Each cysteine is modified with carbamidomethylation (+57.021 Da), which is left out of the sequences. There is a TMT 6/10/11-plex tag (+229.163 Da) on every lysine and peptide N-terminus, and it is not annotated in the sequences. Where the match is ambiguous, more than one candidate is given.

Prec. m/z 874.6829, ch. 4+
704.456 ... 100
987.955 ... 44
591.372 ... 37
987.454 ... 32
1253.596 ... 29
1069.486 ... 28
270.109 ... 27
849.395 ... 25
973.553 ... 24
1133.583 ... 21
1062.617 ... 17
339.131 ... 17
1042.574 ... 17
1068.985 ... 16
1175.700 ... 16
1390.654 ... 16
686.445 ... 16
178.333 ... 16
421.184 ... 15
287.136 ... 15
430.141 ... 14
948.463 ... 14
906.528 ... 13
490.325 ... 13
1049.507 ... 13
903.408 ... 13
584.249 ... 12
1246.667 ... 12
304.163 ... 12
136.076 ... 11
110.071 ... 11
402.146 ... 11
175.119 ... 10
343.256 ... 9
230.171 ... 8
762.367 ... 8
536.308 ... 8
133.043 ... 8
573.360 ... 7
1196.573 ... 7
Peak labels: 175.119 y1 +R, 304.163 y2 +E, 762.367 y6, 849.395 y7 +S, 948.463 y8 +V, 1049.507 y9 +T, 1196.573 y10 +F, 1253.596 y11 +G, 1390.654 y12 +H, 903.408 y15(2+) +HDY, 987.454 y17(2+) +PA, 1068.985 y18(2+) +Y, 343.256 b1 +I, 490.325 b2 +F, 591.372 b3 +T, 704.456 b4 +L, 973.553 b7 +PGD, 1133.583 b8 +C, 1246.667 b9 +L, 287.136 y2-NH3, 573.360 b3-H2O, 686.445 b4-H2O, 270.109 internal PGD, 421.184 internal PAHD, 430.141 internal PGDC, 584.249 internal PAHDY, 110.071 Imm-H, 133.043 Imm-C(cam), 136.076 Imm-Y, 230.171 cleaved tag, 987.955 y17(2+)+i, 1069.486 y18(2+)+i
Suggested sequence: IFTLPGDCLIYPAHDYHGFTVSTVEEER
Conf.: near certain
Elemental formula: C156[13C]4H236N37[15N]O48S
Calculated monoisotopic mass: 3494.7019 Da
Explained intensity: 84%
Bond coverage: 19 of 27
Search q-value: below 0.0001
Order not fixed by the main ion series: P5-D7, P12-A13, H14-Y16, T23-E26

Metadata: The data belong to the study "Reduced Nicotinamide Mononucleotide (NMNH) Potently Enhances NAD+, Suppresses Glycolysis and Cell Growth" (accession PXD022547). The material is from Homo sapiens. Sample details: material: cultured cells. Cleaved with trypsin. MS instrument: Orbitrap Fusion Lumos | fragmentation: HCD.